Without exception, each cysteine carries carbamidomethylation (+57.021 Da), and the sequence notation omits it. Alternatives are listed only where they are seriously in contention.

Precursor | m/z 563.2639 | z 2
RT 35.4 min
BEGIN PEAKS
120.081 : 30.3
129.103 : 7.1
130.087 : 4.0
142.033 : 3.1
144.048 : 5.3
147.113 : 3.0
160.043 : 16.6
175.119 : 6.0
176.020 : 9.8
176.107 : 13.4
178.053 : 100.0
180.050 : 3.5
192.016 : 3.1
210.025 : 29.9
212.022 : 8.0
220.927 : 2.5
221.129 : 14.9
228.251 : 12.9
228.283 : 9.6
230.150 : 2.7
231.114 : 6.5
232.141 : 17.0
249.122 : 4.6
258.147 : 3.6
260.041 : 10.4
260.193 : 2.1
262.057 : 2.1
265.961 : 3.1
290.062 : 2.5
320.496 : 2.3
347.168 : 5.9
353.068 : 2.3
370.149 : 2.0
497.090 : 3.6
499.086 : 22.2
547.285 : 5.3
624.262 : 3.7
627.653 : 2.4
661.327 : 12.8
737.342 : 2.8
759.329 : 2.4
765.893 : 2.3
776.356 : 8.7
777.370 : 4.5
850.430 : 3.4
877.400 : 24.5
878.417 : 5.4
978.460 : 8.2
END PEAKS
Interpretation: FTTDNSIDGR (confident, 99%)
Mods: none | Calculated mass: 1124.5098 Da | Precursor error: +3.0 ppm | Backbone bonds with an ion: 8 of 9 | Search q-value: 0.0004
Annotated peaks: 120.081: imm. F, 175.119: y1, 221.129: a2, 231.114: b2-H2O, 232.141: y2, 249.122: b2, 347.168: y3, 547.285: y5, 661.327: y6, 759.329: y7-NH3, 776.356: y7, 877.400: y8, 978.460: y9

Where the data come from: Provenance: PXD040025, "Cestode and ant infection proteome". The sample was taken from Temnothorax nylanderi. The study asks how the cestode Anomotaenia brevis changes its ant intermediate host Temnothorax nylanderi, which lives longer and changes behaviour and colour when infected. Haemolymph proteomes of infected ants and uninfected ants were compared to find parasite-secreted proteins and shifts in host proteins. Haemolymph in ammonium bicarbonate, reduced (DTT), alkylated (iodoacetamide), LysC/trypsin digested, C18 StageTip; nanoLC 50 cm C18, 90 min gradient, Orbitrap Exploris 480 Top20 DDA with HCD. enzyme=trypsin. Dissociation method: HCD.